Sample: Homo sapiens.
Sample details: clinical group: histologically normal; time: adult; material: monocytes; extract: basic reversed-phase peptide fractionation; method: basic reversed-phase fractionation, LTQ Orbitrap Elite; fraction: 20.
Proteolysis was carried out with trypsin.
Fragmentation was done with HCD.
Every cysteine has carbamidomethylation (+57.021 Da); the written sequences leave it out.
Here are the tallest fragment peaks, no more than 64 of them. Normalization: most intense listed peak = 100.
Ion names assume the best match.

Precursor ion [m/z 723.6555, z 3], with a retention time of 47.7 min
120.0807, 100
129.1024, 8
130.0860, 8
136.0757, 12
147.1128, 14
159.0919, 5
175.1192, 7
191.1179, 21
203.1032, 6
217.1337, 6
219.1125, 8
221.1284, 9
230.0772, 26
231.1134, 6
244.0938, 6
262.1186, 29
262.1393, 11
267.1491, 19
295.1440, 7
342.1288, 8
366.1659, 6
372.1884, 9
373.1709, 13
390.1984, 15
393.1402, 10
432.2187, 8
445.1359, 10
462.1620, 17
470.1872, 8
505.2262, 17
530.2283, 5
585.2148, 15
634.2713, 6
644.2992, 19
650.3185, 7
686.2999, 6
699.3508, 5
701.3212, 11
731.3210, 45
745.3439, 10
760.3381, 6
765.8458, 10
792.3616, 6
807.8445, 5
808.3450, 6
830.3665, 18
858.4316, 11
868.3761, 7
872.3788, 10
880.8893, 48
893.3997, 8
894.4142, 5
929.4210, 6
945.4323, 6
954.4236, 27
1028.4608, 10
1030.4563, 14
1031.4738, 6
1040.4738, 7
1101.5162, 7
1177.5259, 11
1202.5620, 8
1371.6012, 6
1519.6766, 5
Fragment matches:
147.1128 y1+ +K
262.1393 y2+ +D
390.1984 y3+ +Q
505.2262 y4+ +D
634.2713 y5+ +E
731.3210 y6+ +P
366.1659 y6++
868.3761 y7+ +H
701.3212 y11++
765.8458 y12++ +E
830.3665 y13++ +E
880.8893 y14++ +T
262.1186 b2+ +[Carbamyl]-AF
1030.4563 b8+
129.1024 y1-H2O+
130.0860 y1-NH3+
372.1884 y3-H2O+
373.1709 y3-NH3+
872.3788 y14-NH3++
244.0938 internal DQ
267.1491 internal FF-CO
295.1440 internal FF
342.1288 internal PED
470.1872 internal PEDQ
585.2148 internal PEDQD
120.0807 imm. F
136.0757 imm. Y
Candidate: [Carbamyl]-AFFTEEYVRDHPEDQDK
Confidence: high
Modifications: carbamylation on the N-terminus
Precursor mass error: -0.0 ppm
Protein match: Dedicator of cytokinesis protein 2 (DOCK2, Q92608)
Position in protein: 1549-1565
Species: Homo sapiens
Order not shown by the fragments: A1-F2, Y7-V8, R9-D10